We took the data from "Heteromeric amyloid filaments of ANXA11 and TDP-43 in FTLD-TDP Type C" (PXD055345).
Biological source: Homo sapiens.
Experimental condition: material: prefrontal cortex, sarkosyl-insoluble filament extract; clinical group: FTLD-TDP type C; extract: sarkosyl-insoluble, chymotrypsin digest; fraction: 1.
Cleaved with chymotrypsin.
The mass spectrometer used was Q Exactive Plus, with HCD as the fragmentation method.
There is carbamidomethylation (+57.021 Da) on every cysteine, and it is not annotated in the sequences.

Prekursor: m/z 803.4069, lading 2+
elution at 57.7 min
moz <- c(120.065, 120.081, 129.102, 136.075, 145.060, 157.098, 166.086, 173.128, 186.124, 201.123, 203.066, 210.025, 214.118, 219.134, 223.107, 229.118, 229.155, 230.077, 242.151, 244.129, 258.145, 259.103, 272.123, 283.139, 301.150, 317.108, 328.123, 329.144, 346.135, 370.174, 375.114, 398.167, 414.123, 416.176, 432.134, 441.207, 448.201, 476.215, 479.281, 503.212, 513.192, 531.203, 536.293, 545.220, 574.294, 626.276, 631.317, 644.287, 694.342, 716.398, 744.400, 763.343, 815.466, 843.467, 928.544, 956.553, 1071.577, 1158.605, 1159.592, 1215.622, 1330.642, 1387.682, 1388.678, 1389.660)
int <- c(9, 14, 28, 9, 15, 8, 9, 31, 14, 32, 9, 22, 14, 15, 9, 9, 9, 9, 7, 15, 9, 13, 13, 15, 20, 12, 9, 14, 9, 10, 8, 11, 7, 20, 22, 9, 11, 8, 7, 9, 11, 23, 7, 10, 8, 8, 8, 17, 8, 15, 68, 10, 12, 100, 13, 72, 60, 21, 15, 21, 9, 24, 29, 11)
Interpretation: ASGRTTGIVLDSGDGVT
ID confidence: very likely, 85%
Other possibilities: ATGRTTGVVLDSGDGVT (long shot, 15%)
Modified residues: none | Molecular formula: C65H112N20O27 | Theoretical neutral mass: 1604.8006 Da | Precursor error: -0.8 ppm | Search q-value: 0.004 | Stretches of unproven order: A1-T6
Fragment assignments for the first candidate: 120.065 -> y1, 219.134 -> y2, 448.201 -> y5, 763.343 -> y8, 574.294 -> b6, 631.317 -> b7, 744.400 -> b8, 843.467 -> b9, 956.553 -> b10, 1071.577 -> b11, 536.293 -> b11++, 1158.605 -> b12, 1215.622 -> b13, 1330.642 -> b14, 1387.682 -> b15, 694.342 -> b15++, 201.123 -> y2-H2O, 258.145 -> y3-H2O, 129.102 -> internal GV-CO, 145.060 -> internal SG, 157.098 -> internal GV, 203.066 -> internal DS, 229.118 -> internal LD, 230.077 -> internal GDG, 272.123 -> internal DGV, 317.108 -> internal SGDG, 329.144 -> internal GDGV, 375.114 -> internal DSGD, 1388.678 -> b15 isotope